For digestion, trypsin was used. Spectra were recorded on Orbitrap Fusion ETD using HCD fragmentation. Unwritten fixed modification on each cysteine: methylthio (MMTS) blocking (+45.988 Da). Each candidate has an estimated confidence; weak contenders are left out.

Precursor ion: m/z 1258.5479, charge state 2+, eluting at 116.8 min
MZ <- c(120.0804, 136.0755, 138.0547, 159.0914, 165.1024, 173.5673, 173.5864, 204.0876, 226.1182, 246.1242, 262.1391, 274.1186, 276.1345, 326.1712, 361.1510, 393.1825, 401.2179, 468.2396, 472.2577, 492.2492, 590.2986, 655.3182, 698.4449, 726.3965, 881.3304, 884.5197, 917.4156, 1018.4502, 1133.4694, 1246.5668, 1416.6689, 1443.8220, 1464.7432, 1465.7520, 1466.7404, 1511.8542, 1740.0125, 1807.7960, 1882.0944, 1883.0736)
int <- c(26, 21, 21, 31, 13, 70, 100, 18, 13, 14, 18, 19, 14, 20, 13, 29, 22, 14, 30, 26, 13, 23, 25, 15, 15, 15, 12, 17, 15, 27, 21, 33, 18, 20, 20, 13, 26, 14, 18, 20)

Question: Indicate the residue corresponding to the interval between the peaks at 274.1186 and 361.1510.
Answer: The residue matching the gap of 87.0324 is serine (S), residue mass 87.0320.

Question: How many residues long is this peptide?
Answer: 21 residues.

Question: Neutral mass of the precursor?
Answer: The m/z less the proton mass (1.00728), all multiplied by 2, is 2515.081 Da.

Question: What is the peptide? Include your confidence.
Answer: SWSYGQFEDGILDTCLYVMDK (confident, 99%)

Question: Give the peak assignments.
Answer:
ion	m/z
imm. W	159.09
y3	393.18
y10	1246.57
y4	492.25
imm. F	120.08
y5	655.32
imm. Y	136.08
y12	1416.67
b2	274.12
y2	262.14
y8	1018.45
y9	1133.47
a2	246.12
y15	1807.80
b3	361.15

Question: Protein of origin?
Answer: Coagulation factor XIII A chain (F13a1, Q8BH61), residues 225 to 245.